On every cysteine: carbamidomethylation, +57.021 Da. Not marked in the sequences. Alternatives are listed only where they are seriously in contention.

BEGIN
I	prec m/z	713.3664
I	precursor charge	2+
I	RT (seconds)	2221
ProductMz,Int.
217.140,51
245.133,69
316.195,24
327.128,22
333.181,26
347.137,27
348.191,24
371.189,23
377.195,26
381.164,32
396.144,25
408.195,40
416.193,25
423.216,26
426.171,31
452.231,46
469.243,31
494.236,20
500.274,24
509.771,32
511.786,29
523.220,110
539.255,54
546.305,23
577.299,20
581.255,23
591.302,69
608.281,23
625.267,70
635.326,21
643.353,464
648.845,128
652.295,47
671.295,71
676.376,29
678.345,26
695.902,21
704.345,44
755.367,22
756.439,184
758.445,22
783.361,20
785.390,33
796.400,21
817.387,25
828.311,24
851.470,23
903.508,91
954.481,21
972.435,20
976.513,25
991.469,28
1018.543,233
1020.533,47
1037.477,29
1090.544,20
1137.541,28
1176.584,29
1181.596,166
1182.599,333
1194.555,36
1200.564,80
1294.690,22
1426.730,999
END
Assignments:
546.305 → y4
643.353 → y5
756.439 → y6
903.508 → y7
1018.543 → y8
509.771 → y8++
1181.596 → y9
591.302 → y9++
1294.690 → y10
245.133 → b2
408.195 → b3
523.220 → b4
991.469 → b8-H2O
217.140 → a2
469.243 → int. PENK
539.255 → int. LYDF
Ranking:
  MLYDFLPENKR (firm, 99%)
Calculated mass: 1424.7122 Da | Explained intensity: 37% | Backbone bonds with an ion: 7 of 10 | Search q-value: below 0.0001 | Organism: Flavobacterium johnsoniae | Order not shown by the fragments: E8-R11

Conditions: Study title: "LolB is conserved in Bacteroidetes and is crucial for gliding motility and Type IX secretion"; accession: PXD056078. This one is from Flavobacterium johnsoniae. Protein cleavage by trypsin. The measurements were made on timsTOF Pro.